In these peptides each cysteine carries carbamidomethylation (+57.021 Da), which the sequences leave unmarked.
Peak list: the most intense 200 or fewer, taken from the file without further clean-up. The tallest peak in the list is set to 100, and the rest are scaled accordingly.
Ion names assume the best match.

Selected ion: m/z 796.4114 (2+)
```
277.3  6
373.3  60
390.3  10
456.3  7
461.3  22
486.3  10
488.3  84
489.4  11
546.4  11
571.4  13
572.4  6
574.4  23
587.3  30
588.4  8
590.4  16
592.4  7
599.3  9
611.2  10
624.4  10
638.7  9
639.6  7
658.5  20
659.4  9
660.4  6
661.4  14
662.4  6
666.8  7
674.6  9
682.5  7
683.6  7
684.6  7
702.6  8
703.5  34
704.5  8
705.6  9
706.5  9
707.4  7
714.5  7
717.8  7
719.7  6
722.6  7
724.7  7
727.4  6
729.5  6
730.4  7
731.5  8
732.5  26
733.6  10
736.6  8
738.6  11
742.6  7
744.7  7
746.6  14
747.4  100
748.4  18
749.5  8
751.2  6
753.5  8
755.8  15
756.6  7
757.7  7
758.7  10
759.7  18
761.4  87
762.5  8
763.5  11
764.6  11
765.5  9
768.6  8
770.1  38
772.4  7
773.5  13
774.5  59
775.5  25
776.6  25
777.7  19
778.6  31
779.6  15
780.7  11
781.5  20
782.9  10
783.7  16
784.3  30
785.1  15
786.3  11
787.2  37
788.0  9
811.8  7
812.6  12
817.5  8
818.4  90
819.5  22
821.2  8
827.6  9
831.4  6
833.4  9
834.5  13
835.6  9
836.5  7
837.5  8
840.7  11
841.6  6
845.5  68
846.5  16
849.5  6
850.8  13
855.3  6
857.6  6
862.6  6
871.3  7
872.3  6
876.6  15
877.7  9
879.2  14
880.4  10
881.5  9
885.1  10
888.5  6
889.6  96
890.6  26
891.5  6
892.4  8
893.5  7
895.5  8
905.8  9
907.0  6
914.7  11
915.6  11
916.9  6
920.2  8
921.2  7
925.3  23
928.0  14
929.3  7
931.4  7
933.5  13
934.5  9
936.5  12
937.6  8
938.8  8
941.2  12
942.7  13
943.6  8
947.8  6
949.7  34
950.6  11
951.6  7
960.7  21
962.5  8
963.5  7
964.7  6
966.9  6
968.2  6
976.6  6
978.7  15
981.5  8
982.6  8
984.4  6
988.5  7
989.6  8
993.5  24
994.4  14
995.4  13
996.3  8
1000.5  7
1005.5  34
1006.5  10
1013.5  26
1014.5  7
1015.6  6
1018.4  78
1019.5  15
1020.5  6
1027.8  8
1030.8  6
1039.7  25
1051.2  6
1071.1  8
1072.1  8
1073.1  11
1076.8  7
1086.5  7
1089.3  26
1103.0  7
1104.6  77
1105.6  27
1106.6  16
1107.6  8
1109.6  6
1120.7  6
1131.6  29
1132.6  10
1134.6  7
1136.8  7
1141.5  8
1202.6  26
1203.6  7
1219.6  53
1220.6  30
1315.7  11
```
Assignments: 277.3 b2; 373.3 y3; 390.3 b3; 461.3 b4; 488.3 y4; 489.4 y4 iso1; 546.4 a5; 574.4 b5; 587.3 y5; 588.4 y5 iso1; 703.5 b6; 704.5 b6 iso1; 730.4 y6-17; 747.4 y6; 748.4 y6 iso1; 774.5 b7; 775.5 b7 iso1; 787.2 prec-18^2; 818.4 y7; 819.5 y7 iso1; 845.5 b8; 846.5 b8 iso1; 889.6 y8; 890.6 y8 iso1; 1000.5 y9-18; 1005.5 b9; 1006.5 b9 iso1; 1018.4 y9; 1019.5 y9 iso1; 1104.6 b10; 1105.6 b10 iso1; 1131.6 y10; 1132.6 y10 iso1; 1202.6 y11; 1203.6 y11 iso1; 1219.6 b11; 1220.6 b11 iso1; 1315.7 y12
Match: YIIALEAACVDPTR 99%
PTMs: only the fixed ones; Calculated monoisotopic mass: 1590.8076 Da; Precursor error: +0.4 ppm; Share of listed intensity explained: 42%; Backbone bonds with an ion: 10 of 13; Protein's organism: Magallana gigas; Measured neutral mass: 1590.808 Da

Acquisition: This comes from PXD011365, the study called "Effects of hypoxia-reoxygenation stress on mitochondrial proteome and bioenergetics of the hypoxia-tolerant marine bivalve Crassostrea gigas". Species: Magallana gigas. Digestion enzyme: trypsin. MS2 resolution: low (0.5 m/z tolerance).